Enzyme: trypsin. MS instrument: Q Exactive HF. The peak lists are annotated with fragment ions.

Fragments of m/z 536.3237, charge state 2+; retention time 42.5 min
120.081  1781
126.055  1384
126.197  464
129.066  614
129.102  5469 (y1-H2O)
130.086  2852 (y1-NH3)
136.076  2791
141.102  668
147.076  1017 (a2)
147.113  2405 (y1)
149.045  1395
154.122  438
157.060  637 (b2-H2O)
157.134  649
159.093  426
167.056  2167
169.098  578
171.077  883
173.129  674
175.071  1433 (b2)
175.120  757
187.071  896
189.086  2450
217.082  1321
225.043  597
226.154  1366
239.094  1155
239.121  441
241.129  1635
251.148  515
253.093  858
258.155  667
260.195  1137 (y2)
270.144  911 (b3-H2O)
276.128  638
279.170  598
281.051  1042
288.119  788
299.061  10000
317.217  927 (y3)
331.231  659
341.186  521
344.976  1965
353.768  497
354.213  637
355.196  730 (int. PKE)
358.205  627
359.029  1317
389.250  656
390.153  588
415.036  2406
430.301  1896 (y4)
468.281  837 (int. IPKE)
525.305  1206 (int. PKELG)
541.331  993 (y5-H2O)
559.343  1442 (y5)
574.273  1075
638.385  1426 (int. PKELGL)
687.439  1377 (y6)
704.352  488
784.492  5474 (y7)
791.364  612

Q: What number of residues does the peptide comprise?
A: It contains 10 residues.

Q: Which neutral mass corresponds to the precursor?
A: Applying (m/z − 1.00728) × 2 yields 1070.633 Da.

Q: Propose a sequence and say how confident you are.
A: {"SSIPKELGLK": "near certain, 99%"}

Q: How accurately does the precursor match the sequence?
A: Theoretical m/z = 536.3241, thus error = -0.7 ppm.

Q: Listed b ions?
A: b2.

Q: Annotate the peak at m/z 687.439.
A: For m/z 687.439, the assignment is y6: the last 6 residues (KELGLK), charge 1+.